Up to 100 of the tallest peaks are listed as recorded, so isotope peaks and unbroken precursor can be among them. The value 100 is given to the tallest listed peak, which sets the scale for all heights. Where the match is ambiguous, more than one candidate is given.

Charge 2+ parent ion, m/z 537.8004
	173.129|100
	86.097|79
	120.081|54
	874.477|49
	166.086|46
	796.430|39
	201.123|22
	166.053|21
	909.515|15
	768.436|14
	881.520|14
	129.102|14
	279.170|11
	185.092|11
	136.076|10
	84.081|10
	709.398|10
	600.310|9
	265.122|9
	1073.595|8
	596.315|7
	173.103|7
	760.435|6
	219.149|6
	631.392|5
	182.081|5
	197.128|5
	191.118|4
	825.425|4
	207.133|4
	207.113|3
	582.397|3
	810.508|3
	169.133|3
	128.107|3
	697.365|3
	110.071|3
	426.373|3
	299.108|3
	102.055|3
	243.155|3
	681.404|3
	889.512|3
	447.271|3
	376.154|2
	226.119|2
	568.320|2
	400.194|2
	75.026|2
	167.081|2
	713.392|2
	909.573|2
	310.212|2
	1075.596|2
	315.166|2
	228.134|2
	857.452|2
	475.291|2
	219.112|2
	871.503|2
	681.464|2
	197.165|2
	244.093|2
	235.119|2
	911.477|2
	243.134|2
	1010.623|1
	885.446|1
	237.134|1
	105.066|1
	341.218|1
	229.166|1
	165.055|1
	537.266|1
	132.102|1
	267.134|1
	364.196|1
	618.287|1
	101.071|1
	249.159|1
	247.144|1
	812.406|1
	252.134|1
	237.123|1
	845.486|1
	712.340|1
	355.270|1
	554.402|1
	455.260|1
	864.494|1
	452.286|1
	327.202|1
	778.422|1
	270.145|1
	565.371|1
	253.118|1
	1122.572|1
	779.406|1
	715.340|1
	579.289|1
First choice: SINERPVIF (high)
Mods: none | Molecular formula: C49H79N13O14 | Intensity explained: 69% | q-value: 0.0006 | From protein: NAD-dependent malic enzyme, mitochondrial (ME2, P23368) | Species: Homo sapiens | Order not fixed by the main ion series: S1-I2
Fragment matches:
- 166.086: y1 +F
- 279.170: y2 +I
- 475.291: y4 +PV
- 631.392: y5 +R
- 760.435: y6 +E
- 874.477: y7 +N
- 201.123: b2 +SI
- 315.166: b3 +N
- 600.310: b5 +ER
- 697.365: b6 +P
- 796.430: b7 +V
- 909.515: b8 +I
- 455.260: b8²⁺
- 857.452: y7-NH3
- 778.422: b7-H2O
- 779.406: b7-NH3
- 173.129: a2
- 768.436: a7
- 881.520: a8
- 169.133: internal PV-CO
- 197.128: internal PV
- 228.134: internal IN
- 244.093: internal NE
- 310.212: internal PVI
- 400.194: internal NER
- 86.097: imm L/I
- 102.055: imm E
- 120.081: imm F

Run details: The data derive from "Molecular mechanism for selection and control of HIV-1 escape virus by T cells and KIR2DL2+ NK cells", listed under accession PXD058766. Species listed for the study: Homo sapiens and Human immunodeficiency virus 1. HLA class I-peptide complexes immunoprecipitated with W6/32 from infected cells, acid-eluted, RP-HPLC pre-fractionated into odd/even pools; nanoLC C18 60 min gradient, Q Exactive HF-X DDA, HCD. Recorded for this sample: strain: CD4.221-C*12:02; material: B lymphoblastoid cells; treatment: HIV-1 NL4-3 PolV472A infection; genotype: virus Pol V472A mutant; time: 3 days post infection; extract: HLA class I peptides (W6/32 immunoprecipitation); fraction: odd fraction pool. Protease digestion: not performed.